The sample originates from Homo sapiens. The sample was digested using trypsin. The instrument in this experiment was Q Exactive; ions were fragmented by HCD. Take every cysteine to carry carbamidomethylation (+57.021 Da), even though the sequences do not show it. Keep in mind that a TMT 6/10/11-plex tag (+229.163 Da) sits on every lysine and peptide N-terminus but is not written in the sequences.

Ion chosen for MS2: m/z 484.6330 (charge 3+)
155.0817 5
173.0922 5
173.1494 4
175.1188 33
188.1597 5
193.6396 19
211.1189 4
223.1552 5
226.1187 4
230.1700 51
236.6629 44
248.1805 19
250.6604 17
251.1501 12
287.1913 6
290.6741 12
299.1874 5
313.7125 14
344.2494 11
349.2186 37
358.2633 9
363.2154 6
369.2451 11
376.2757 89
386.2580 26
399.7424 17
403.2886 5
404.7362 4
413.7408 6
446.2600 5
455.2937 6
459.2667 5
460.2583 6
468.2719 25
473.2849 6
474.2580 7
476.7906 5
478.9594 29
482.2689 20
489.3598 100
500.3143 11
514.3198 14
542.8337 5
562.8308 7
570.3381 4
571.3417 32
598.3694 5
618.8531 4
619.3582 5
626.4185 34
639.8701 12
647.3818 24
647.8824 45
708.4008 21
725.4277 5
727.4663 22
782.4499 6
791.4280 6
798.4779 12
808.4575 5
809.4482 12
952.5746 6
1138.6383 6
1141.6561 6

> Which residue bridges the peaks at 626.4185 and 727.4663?
Observed 101.0478, residue mass 101.0477, matched to threonine (T).

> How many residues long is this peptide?
It has 8 residues.

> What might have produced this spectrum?
RNPQTHLK
Est. probability: 0.99

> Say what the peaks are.
193.6396 (b1^2); 223.1552 (int HL-28); 226.1187 (int PQ); 230.1700 (tag ion); 250.6604 (b2^2); 251.1501 (int HL); 290.6741 (b3-17^2); 299.1874 (b3^2); 313.7125 (y3^2); 358.2633 (y1-18); 363.2154 (b4^2); 376.2757 (y1); 404.7362 (b5-18^2); 413.7408 (b5^2); 476.7906 (y6^2); 478.9594 (precursor-17^3); 482.2689 (b6^2); 489.3598 (y2); 500.3143 (b2); 626.4185 (y3); 708.4008 (b4-17); 725.4277 (b4); 727.4663 (y4); 808.4575 (b5-18); 809.4482 (b5-17); 952.5746 (y6)